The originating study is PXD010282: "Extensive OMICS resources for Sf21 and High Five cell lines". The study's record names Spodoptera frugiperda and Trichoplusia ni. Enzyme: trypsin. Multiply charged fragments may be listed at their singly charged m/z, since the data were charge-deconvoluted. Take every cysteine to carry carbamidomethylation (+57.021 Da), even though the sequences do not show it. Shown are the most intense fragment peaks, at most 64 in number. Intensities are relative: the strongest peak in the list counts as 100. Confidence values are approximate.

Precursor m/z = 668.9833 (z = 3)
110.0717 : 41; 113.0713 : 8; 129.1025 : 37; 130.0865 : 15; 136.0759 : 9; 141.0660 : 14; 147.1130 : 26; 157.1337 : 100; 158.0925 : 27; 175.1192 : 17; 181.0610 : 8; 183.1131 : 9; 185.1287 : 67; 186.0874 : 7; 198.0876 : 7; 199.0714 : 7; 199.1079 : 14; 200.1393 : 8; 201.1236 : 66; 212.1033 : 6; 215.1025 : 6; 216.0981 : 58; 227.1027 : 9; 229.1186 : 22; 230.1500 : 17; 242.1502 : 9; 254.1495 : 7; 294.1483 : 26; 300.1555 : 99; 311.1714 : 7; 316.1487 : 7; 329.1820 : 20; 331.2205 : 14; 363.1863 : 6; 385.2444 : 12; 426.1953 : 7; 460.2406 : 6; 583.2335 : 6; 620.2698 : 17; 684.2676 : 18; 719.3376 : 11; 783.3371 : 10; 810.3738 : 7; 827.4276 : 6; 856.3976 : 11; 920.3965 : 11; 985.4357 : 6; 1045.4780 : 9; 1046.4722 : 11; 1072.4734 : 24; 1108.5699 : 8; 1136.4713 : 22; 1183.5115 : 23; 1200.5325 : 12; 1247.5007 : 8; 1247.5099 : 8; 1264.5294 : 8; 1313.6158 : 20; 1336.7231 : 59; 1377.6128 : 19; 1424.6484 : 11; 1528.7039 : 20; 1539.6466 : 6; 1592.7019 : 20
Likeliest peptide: LADISQLQSEHVCTEM[Oxidation]K (0.99)
Mods: oxidation on M16
Formula: C82H137N23O31S2
Calculated mass: 2003.9292 Da
Intensity explained: 72%
Cleavages seen: 11 of 16
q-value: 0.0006
Neutral mass: 2003.928 Da
Order not shown by the fragments: L1-A2, S5-Q6, S9-E10, C13-E15
Peak assignments: [(110.0717, "imm(H)"), (129.1025, "y1-H2O"), (130.0865, "y1-NH3"), (147.1130, "y1"), (157.1337, "a2"), (183.1131, "int IS-H2O"), (185.1287, "b2"), (198.0876, "int SQ-H2O"), (201.1236, "int IS"), (216.0981, "int SQ"), (229.1186, "int DI"), (230.1500, "y2-CH4SO"), (242.1502, "int QL"), (294.1483, "y2"), (300.1555, "b3"), (311.1714, "int ISQ-H2O"), (316.1487, "int DIS"), (329.1820, "int ISQ"), (460.2406, "y4-CH4SO"), (620.2698, "y5-CH4SO"), (684.2676, "y5"), (719.3376, "y6-CH4SO"), (783.3371, "y6"), (856.3976, "b15^2+"), (920.3965, "y7"), (985.4357, "y8-CH4SO"), (1072.4734, "y9-CH4SO"), (1136.4713, "y9"), (1200.5325, "y10-CH4SO"), (1247.5007, "y10-NH3"), (1264.5294, "y10"), (1313.6158, "y11-CH4SO"), (1377.6128, "y11"), (1528.7039, "y13-CH4SO"), (1592.7019, "y13")]